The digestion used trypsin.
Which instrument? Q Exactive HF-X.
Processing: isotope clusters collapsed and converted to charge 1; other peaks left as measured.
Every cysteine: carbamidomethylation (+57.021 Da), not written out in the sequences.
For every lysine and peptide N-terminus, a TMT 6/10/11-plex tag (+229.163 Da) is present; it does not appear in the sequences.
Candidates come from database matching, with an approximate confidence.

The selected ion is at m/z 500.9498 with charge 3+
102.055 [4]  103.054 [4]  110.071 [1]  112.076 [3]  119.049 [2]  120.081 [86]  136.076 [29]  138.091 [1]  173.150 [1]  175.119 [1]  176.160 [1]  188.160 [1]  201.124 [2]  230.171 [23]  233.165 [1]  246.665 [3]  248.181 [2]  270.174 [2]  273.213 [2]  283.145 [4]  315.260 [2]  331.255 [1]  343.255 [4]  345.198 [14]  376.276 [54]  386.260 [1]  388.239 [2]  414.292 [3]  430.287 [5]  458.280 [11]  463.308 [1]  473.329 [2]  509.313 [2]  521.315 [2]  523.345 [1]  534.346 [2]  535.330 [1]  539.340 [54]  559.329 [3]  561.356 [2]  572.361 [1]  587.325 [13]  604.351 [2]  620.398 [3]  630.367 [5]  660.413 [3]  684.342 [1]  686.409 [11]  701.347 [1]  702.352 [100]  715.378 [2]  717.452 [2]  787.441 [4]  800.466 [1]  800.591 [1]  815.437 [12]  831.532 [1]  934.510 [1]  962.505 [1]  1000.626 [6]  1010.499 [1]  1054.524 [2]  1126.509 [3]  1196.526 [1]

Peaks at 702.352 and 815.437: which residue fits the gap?
Taking the difference yields 113.085, in agreement with leucine or isoleucine (L/I), residue mass 113.084.

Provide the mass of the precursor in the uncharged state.
From (m/z − 1.00728) × 3 we get 1499.828 Da.

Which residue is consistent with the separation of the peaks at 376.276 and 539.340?
The interval measures 163.064 and matches tyrosine (Y), residue mass 163.063.

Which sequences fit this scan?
{"DLEDLFYK": "99%"}

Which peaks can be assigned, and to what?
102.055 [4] [immonium E]  103.054 [4] [?]  110.071 [1] [?]  112.076 [3] [?]  119.049 [2] [?]  120.081 [86] [immonium F]  136.076 [29] [immonium Y]  138.091 [1] [?]  173.150 [1] [?]  175.119 [1] [?]  176.160 [1] [?]  188.160 [1] [?]  201.124 [2] [?]  230.171 [23] [cleaved tag]  233.165 [1] [?]  246.665 [3] [?]  248.181 [2] [?]  270.174 [2] [y2^2]  273.213 [2] [?]  283.145 [4] [?]  315.260 [2] [?]  331.255 [1] [?]  343.255 [4] [?]  345.198 [14] [b1]  376.276 [54] [y1]  386.260 [1] [?]  388.239 [2] [?]  414.292 [3] [?]  430.287 [5] [a2]  458.280 [11] [b2]  463.308 [1] [?]  473.329 [2] [?]  509.313 [2] [?]  521.315 [2] [?]  523.345 [1] [?]  534.346 [2] [?]  535.330 [1] [?]  539.340 [54] [y2]  559.329 [3] [a3]  561.356 [2] [?]  572.361 [1] [?]  587.325 [13] [b3]  604.351 [2] [?]  620.398 [3] [?]  630.367 [5] [?]  660.413 [3] [?]  684.342 [1] [b4-H2O]  686.409 [11] [y3]  701.347 [1] [?]  702.352 [100] [b4]  715.378 [2] [?]  717.452 [2] [?]  787.441 [4] [a5]  800.466 [1] [?]  800.591 [1] [?]  815.437 [12] [b5]  831.532 [1] [?]  934.510 [1] [a6]  962.505 [1] [b6]  1000.626 [6] [?]  1010.499 [1] [?]  1054.524 [2] [?]  1126.509 [3] [?]  1196.526 [1] [?]